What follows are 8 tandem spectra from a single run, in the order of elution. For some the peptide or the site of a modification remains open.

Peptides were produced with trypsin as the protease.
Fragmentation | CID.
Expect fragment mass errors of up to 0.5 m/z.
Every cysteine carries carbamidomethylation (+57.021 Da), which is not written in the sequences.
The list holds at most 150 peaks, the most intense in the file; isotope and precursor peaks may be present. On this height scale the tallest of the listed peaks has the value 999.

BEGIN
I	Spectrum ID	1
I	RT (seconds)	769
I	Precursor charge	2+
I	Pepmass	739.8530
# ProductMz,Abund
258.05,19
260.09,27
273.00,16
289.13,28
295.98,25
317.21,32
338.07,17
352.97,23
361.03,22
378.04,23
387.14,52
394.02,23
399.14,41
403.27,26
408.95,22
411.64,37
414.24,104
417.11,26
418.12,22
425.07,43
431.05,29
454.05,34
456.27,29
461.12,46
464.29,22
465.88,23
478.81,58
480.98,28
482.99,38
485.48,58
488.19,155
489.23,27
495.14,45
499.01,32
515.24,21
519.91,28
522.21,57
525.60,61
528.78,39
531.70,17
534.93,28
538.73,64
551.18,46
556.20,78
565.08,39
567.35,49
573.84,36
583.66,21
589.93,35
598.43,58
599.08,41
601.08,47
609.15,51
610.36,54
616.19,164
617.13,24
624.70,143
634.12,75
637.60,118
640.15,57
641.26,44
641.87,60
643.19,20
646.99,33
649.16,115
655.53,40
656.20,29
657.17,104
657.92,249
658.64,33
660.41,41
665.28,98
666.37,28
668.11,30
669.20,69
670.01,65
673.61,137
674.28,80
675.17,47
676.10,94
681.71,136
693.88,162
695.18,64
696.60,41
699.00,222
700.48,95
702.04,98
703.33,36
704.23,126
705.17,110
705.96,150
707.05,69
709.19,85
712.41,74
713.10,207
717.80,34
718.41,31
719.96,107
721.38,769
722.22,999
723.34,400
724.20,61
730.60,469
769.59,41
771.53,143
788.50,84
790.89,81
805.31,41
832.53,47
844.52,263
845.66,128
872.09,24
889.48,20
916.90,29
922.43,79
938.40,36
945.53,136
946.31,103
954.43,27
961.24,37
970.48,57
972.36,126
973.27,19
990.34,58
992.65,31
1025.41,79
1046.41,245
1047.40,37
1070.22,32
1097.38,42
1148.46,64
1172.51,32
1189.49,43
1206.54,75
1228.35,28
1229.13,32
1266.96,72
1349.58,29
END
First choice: AGTTTTTGGGGGAAQGGR with an M+1 precursor (99%)
Peak labels: y3 (289.13); y5 (488.19); y11 (844.52); y12 (945.53); y13 (1046.41); y17++ (704.23); b10 (805.31); b15 (1189.49); b5-H2O (414.24); b13-H2O (972.36); y7 or b7-H2O (616.19); y8 or b8-H2O (673.61); y5 isotope (489.23); y11 isotope (845.66); b13-H2O isotope (973.27); y13 isotope (1047.40)

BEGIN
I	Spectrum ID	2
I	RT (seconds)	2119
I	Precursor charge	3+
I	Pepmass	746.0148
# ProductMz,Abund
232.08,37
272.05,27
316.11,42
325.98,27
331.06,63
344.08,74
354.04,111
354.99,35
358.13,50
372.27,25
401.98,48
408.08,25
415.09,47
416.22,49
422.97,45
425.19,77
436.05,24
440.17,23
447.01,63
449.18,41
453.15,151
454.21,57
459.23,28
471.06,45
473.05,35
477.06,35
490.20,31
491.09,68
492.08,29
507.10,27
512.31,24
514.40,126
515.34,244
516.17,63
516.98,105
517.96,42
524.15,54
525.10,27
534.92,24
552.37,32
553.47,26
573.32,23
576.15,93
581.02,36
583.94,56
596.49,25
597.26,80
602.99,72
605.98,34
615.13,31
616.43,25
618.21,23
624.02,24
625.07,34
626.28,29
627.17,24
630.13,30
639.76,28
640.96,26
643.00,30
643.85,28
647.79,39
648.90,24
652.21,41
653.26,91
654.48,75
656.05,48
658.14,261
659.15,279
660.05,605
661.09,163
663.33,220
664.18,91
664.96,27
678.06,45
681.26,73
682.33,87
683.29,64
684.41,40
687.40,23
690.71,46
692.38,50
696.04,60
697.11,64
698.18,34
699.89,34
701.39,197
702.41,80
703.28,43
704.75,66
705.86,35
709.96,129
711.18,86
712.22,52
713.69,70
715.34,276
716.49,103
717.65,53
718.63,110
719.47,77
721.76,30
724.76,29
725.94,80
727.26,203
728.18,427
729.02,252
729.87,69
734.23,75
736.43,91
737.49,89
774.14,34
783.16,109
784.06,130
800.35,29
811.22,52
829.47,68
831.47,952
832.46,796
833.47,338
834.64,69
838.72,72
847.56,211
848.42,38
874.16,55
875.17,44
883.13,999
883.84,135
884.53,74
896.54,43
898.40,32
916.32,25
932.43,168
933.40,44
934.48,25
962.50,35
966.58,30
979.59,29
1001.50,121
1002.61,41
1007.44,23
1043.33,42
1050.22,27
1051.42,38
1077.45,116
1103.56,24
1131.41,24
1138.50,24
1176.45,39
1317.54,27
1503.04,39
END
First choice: EGGQVAQEEDLHQVPQEEGR with an M+1 precursor (99%)
Peak labels: y2 (232.08); y4 (490.20); y5 (618.21); y6 (715.34); y12++ (718.63); y13++ (783.16); y14++ (847.56); y15++ (883.13); y16++ (932.43); b4 (372.27); y12-H2O++ (709.96); b4-H2O (354.04); b5-H2O (453.15); b7-NH3 (653.26); b4-H2O isotope (354.99); y6 isotope (716.49)

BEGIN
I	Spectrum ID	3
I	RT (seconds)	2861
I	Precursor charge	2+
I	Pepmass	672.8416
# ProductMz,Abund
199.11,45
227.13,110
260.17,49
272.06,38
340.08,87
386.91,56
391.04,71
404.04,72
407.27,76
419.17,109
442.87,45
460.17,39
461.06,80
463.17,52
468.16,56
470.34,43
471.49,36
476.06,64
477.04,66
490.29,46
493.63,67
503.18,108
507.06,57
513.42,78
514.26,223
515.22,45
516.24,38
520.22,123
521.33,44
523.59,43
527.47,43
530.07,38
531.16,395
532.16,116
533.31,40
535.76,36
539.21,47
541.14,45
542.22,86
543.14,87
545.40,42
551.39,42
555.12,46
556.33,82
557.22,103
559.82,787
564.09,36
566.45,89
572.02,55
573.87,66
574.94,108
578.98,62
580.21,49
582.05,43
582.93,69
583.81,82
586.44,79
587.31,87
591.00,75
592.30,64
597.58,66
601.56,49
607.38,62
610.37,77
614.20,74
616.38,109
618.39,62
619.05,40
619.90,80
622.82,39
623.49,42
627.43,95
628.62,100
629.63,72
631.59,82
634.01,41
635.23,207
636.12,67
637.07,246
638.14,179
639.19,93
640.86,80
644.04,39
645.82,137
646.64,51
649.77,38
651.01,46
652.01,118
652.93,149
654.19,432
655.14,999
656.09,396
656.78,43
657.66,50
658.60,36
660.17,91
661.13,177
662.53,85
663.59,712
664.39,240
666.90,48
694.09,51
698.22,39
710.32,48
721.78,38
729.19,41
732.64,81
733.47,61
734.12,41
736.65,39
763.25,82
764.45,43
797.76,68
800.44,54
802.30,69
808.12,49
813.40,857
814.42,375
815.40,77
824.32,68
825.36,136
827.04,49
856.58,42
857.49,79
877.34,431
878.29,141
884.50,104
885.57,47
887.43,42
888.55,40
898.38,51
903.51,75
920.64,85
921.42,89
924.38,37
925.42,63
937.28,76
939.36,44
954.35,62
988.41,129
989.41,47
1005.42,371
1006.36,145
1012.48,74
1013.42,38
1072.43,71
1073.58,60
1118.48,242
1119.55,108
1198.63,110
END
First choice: AMEQAPPVTFPR with an M+1 precursor (99%)
Peak labels: y2 (272.06); y3 (419.17); y4 (520.22); y7 (813.40); y8 (884.50); y9 (1012.48); y11++ (637.07); b4 (460.17); b5 (531.16); b8 (824.32); b9 (925.42); b10 (1072.43); b5-NH3 (514.26); a5 or y4-NH3 (503.18); p-H2O++ (663.59); b5-NH3 isotope (515.22); y4 isotope (521.33); b5 isotope (532.16); y7 isotope (814.42); y8 isotope (885.57); y9 isotope (1013.42); b10 isotope (1073.58)

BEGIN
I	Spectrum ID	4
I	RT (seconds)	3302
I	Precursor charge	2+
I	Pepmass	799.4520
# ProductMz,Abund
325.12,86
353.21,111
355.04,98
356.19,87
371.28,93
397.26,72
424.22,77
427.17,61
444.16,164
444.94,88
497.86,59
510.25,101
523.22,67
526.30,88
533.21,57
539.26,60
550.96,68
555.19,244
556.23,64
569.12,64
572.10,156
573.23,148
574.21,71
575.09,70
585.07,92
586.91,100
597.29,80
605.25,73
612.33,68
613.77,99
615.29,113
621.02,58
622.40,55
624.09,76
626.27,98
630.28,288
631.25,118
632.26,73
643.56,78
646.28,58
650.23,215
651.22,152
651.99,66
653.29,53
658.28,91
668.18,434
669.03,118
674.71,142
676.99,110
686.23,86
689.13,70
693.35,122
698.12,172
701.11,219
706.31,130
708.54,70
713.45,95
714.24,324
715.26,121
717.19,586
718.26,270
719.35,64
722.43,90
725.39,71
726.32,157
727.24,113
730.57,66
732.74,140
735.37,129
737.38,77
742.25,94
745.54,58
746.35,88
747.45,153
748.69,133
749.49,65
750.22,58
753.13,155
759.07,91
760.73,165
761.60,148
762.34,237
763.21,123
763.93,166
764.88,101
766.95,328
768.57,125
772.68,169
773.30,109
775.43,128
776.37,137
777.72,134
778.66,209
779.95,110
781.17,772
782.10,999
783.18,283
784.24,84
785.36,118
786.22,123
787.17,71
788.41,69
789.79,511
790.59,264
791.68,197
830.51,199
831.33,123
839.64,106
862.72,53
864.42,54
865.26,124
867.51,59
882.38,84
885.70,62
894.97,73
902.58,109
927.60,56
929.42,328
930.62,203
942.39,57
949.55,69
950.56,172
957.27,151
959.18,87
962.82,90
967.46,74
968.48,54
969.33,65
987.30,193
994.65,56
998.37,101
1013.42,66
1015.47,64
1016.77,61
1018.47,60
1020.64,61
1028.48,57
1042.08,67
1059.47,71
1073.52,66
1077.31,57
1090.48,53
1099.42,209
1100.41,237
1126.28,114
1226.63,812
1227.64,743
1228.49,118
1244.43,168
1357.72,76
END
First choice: LGTVPTVVLSSPEAAR with an M+1 precursor (80%)
Peak labels: y6 (630.28); y7 (717.19); y8 (830.51); y9 (929.42); y10 (1028.48); y12 (1226.63); y14++ (714.24); b4 (371.28); b7 (668.18); b10 (967.46); y6-H2O (612.33); b4-H2O (353.21); b7-H2O (650.23); b10-H2O (949.55); p-H2O++ (789.79); y6 isotope (631.25); b7 isotope (669.03); y7 isotope (718.26); y8 isotope (831.33); b10 isotope (968.48); y12 isotope (1227.64)

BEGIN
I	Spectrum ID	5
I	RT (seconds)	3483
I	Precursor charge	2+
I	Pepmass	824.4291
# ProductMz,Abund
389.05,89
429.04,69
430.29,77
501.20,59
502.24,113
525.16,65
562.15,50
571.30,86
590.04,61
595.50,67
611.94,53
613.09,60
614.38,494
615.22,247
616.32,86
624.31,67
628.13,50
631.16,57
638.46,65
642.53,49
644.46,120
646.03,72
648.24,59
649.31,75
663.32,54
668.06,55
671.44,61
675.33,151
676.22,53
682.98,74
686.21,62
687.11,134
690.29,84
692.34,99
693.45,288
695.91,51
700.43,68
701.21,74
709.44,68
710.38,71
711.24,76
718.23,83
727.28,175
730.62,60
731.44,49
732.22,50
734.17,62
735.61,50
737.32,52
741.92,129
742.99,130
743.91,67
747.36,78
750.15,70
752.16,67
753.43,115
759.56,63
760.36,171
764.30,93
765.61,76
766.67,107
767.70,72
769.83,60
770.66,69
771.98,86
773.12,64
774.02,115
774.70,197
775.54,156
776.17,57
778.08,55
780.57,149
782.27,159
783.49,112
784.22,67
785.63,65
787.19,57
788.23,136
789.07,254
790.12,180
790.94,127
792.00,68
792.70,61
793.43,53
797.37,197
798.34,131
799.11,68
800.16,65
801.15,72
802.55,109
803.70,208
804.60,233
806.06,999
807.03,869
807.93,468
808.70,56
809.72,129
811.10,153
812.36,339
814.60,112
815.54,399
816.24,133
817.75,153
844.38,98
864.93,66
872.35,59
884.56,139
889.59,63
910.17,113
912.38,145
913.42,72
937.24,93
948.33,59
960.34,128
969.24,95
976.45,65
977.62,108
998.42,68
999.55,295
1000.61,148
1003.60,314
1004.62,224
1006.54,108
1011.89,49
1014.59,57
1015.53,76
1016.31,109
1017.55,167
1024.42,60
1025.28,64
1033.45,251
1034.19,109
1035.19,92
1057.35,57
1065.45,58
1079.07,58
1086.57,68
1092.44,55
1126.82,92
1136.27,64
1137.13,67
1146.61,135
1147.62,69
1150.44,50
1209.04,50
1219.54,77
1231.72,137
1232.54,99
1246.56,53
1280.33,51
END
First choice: LSDNAFSGQIPASLAR with an M+1 precursor (99%)
Peak labels: y6 (614.38); y7 (727.28); y9 (912.38); y10 (999.55); y11 (1146.61); b4 (430.29); b5 (501.20); b6 (648.24); b10 (1033.45); y7-H2O (709.44); b6-NH3 (631.16); b7-NH3 (718.23); b10-H2O (1015.53); y6 isotope (615.22); y9 isotope (913.42); y10 isotope (1000.61); y11 isotope (1147.62)

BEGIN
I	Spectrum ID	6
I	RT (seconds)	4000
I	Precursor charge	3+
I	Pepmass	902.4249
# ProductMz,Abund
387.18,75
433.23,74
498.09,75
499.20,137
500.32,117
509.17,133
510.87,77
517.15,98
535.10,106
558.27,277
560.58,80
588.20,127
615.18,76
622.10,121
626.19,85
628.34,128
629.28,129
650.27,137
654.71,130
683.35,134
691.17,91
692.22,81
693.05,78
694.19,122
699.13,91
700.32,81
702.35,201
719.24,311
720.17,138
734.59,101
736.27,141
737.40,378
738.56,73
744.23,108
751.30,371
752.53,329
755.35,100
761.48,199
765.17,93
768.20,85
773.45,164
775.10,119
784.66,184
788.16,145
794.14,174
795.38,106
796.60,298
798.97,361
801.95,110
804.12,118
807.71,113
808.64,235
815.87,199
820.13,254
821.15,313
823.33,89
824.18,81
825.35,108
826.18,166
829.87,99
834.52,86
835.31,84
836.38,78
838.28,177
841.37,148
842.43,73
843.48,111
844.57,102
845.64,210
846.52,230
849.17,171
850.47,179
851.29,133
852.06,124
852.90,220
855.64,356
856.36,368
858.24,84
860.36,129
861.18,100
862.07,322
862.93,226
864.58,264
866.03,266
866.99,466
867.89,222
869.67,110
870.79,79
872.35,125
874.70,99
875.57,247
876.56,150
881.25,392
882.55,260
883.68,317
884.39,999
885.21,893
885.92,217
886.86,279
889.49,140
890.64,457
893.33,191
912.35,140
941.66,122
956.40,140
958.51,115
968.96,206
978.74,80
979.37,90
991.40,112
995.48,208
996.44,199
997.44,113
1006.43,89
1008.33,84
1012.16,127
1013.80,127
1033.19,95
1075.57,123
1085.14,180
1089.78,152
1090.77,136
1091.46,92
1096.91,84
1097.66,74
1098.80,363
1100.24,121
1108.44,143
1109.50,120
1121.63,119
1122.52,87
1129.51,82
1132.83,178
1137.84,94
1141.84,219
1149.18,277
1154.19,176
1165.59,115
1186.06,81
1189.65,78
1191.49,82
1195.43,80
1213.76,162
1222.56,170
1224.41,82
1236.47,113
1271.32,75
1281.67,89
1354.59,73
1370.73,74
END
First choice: LLHECGLPAEDVDFINSDGITM(ox)NK with an M+1 precursor (99%)
Peak labels: y4 (509.17); y8 (881.25); y9 (995.48); y9++ (498.09); y10 (1108.44); y12 (1370.73); y17++ (941.66); b7 (823.33); b9 (991.40); b14++ (798.97); b15++ (855.64); b20++ (1098.80); b21++ (1149.18); b22++ (1222.56); y10 isotope (1109.50)

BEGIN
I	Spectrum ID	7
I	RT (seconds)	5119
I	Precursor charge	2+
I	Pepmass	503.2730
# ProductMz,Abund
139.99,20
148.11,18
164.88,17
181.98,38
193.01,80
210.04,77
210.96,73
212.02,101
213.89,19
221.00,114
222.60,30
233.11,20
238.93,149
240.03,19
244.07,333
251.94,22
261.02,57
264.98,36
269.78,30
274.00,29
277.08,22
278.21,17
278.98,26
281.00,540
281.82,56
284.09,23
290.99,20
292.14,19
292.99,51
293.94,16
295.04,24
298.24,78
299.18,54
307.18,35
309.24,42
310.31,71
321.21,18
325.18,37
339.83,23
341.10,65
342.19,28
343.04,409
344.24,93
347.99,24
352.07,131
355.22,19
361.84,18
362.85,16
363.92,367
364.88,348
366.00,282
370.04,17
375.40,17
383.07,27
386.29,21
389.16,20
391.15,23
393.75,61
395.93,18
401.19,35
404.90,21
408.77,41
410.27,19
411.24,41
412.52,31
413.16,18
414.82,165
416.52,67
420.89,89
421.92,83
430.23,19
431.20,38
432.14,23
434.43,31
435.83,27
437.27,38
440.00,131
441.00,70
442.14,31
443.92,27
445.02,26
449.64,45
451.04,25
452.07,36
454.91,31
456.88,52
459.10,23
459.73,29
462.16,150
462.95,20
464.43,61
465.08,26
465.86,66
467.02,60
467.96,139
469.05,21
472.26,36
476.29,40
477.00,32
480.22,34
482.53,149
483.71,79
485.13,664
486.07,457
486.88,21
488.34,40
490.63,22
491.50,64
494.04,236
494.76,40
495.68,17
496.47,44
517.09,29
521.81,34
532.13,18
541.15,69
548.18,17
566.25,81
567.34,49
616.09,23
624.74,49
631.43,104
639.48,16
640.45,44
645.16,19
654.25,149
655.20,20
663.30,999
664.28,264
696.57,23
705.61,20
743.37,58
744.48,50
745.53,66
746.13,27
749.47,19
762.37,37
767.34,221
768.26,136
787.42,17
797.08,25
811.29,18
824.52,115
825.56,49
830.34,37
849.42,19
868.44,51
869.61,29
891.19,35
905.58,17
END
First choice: GWVPTLLGY (70%) / GWVPTLIGY (25%)
The I/L forms fit the peaks equally well.
Peak labels, assuming the first: y1 (181.98); y2 (238.93); y3 (352.07); y5 (566.25); y6 (663.30); y7 (762.37); b2 (244.07); b3 (343.04); b4 (440.00); b5 (541.15); b6 (654.25); b7 (767.34); y2-H2O (221.00); p-H2O++ (494.04); b6 isotope (655.20); y6 isotope (664.28); b7 isotope (768.26)

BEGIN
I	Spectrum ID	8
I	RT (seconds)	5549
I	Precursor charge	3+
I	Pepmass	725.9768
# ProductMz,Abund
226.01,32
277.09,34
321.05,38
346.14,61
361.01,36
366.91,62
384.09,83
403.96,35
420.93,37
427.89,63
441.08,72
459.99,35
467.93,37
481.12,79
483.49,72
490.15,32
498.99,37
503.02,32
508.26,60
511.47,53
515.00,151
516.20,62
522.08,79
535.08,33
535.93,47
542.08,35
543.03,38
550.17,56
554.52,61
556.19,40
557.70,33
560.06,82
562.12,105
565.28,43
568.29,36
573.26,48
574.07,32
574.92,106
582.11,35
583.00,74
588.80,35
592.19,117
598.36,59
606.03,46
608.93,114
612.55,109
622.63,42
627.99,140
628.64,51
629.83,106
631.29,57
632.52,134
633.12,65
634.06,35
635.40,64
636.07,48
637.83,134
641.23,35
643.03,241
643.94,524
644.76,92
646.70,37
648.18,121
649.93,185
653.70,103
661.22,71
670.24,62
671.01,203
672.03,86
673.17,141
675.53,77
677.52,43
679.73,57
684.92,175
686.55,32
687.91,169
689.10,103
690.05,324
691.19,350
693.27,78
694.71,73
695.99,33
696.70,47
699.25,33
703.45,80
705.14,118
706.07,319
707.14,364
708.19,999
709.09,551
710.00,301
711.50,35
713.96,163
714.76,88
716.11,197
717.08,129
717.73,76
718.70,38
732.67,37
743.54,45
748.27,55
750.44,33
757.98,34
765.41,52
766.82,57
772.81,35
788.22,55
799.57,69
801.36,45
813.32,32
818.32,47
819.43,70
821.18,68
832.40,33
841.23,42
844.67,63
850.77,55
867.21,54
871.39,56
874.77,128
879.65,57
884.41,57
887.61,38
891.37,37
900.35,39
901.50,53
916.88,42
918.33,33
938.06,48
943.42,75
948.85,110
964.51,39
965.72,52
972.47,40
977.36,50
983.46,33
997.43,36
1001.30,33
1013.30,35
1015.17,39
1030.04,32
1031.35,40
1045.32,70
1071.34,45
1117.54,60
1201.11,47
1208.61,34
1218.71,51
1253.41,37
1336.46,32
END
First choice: no confident match